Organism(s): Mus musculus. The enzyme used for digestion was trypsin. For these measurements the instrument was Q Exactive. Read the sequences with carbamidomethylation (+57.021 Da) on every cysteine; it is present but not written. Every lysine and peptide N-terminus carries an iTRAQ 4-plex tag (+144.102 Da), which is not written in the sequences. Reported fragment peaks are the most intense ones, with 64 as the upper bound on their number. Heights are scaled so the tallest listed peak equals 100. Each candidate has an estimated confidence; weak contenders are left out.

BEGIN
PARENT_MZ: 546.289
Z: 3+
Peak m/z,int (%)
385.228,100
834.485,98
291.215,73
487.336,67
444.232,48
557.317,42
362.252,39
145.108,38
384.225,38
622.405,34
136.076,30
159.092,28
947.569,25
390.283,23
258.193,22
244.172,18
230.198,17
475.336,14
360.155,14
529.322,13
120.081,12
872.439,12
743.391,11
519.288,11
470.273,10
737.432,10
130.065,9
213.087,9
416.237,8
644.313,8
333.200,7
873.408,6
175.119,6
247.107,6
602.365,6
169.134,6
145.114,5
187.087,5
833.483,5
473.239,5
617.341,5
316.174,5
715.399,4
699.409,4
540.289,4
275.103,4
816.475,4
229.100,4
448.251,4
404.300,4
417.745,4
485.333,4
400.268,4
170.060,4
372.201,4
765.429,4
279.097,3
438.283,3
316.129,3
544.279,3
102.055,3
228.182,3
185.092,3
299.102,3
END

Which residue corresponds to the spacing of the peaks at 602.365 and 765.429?
The spacing of 163.064 matches tyrosine (Y), whose residue mass is 163.063.

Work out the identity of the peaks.
291.22 is y1 +K, 390.28 is y2 +V, 487.34 is y3 +P, 244.17 is y3++, 602.37 is y4 +D, 765.43 is y5 +Y, 316.17 is b2 +GN, 444.23 is b3 +Q, 557.32 is b4 +L, 743.39 is b5 +W, 872.44 is b6 +E, 416.24 is a3, 529.32 is a4, 715.40 is a5, 540.29 is precursor-H2O+++, 102.06 is immonium E, 136.08 is immonium Y, 159.09 is immonium W, 145.11 is intact tag

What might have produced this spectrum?
GNQLWEYDPVK
Confidence in the match: 0.99
Not ruled out: -

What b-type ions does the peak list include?
b2, b3, b4, b5 and b6.

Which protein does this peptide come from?
Polypeptide N-acetylgalactosaminyltransferase 1 (Galnt1, O08912), residues 502 to 512.

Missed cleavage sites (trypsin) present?
The peptide contains none.

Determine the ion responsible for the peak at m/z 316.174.
At m/z 316.174 the ion is b2, which denotes the first 2 residues (GN), charge 1+.